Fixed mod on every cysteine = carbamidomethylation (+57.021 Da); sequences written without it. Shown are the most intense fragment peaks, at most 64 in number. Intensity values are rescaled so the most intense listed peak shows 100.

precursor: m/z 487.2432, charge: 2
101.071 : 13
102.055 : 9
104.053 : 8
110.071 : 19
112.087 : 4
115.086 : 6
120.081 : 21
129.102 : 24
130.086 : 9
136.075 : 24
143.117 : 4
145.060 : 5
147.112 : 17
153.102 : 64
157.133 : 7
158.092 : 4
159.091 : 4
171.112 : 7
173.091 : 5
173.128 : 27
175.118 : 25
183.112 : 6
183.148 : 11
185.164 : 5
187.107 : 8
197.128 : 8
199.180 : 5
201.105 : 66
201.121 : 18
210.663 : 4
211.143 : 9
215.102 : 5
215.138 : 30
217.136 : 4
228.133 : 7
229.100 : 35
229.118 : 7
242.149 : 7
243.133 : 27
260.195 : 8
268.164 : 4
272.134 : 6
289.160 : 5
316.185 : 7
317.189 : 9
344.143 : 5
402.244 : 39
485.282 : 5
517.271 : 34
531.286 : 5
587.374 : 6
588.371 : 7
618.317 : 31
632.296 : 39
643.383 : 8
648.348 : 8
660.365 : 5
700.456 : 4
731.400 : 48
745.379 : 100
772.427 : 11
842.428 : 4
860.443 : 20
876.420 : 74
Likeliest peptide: PMLDDLNR
Confidence in the match: almost certain, 99%
Other candidates: n/a
Mods: none | Chemical formula: C40H68N12O14S | Theoretical neutral mass: 972.4699 Da | Backbone bonds with an ion: 7 of 7 | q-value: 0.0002 | From protein: Uncharacterized protein LOC116295562 (LOC116295562, A0A6P8I367) | Protein positions: 33-40 | Precursor neutral mass: 972.472 Da | Order not fixed by the main ion series: none
Explained peaks:
745.379,y6
876.420,y7
201.105,a2
632.296,y5
402.244,y3
229.100,b2
517.271,y4
175.118,y1
201.121,internal LD-CO
104.053,immonium M
228.133,internal LN
229.118,internal LD
272.134,y2-NH3
289.160,y2
344.143,internal LDD
158.092,y1-NH3
112.087,immonium R-NH3

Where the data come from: Source species: Actinia fragacea. Sample conditions: extract: SDT buffer protein extract, trypsin digest. The digest was prepared with trypsin. The experiment used Q Exactive HF as its mass spectrometer.